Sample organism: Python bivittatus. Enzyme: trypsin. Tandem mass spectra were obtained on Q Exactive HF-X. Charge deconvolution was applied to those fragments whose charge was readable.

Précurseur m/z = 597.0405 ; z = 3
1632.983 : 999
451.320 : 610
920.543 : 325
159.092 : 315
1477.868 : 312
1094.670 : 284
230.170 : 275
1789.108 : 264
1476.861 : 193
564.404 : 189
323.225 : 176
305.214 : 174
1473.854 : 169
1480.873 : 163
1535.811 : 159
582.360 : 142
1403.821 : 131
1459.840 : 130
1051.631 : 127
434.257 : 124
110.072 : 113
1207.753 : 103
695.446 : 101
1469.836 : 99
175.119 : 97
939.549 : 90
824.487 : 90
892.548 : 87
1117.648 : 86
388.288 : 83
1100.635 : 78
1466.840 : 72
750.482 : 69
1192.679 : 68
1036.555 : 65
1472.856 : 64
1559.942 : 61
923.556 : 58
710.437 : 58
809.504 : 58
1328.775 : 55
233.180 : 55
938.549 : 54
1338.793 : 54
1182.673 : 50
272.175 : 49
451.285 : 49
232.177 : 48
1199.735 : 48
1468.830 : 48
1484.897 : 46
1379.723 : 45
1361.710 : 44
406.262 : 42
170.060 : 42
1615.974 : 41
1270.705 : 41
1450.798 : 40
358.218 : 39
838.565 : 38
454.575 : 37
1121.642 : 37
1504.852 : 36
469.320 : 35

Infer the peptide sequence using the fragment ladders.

The 3+ precursor at m/z 597.0405 corresponds to a neutral mass of 1788.100 Da.

y ions: C-terminus first, starting mass water plus a proton (19.018):
y1 451.320: +432.302 = K(+304.21)
y2 582.360: +131.040 = M
y3 695.446: +113.086 = L/I
y4 824.487: +129.041 = E
y5 923.556: +99.069 = V
Beyond the last y ion, up to the whole peptide (MH+): 865.55 = a gap that fits E + K(+304.21), after taking off the terminal +304.21 (order open)

b ions, from the N-terminus, starting at a proton (1.007):
b1 434.257: +433.250 = E with the terminal +304.21
b ion 1094.670: +660.413 = a gap of unknown composition
b ion 1207.753: +113.083 = L/I
b ion 1338.793: +131.040 = M
Spacing between the final b ion and MH+ minus water: 432.30 = K(+304.21)

b 434.257 plus y 923.556 differs from the neutral mass plus two protons by 432.30 = K(+304.21)

Peptide matched to the spectrum: [TMTpro]-EK[TMTpro]VEIMK[TMTpro], computed mass 1788.100 Da. The masses do not tell L from I, so that choice is not read from the ladders.

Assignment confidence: 99%
Peak assignments:
305.214: whole tag
406.262: a1+
434.257: b1+
451.320: y1+
582.360: y2+
695.446: y3+
824.487: y4+
838.565: a2+
923.556: y5+
1094.670: b4+
1207.753: b5+
1338.793: b6+
1789.108: precursor+